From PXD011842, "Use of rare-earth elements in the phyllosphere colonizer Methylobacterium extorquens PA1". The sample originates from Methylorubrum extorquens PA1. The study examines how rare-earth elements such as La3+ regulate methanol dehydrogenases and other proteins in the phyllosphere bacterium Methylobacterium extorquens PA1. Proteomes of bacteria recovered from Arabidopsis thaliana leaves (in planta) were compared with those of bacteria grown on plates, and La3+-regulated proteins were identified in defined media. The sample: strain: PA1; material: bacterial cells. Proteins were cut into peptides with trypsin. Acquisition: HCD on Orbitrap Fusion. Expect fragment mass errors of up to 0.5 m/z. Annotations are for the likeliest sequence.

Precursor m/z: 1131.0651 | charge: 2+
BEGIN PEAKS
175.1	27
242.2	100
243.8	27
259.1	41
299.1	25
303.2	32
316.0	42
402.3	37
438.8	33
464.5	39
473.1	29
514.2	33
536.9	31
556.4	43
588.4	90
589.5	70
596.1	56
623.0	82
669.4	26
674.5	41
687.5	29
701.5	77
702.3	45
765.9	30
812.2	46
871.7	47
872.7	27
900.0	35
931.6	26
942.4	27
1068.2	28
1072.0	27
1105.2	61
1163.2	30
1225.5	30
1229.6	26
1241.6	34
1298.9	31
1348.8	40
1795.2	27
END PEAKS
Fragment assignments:
* 588.4 = y(6)
* 701.5 = y(7)
* 871.7 = y(9)
* 702.3 = y(7) 13C
* 674.5 = y(13)^2
* 259.1 = b(2)
* 402.3 = y(4)
* 303.2 = y(3)
* 1225.5 = b(10)-H2O
* 687.5 = b(5)
* 872.7 = y(9) 13C
* 175.1 = y(1)
* 669.4 = b(5)-H2O
Peptide: EEWELLNNSQFGLLGEVAGR (prob. 0.90)
PTMs: none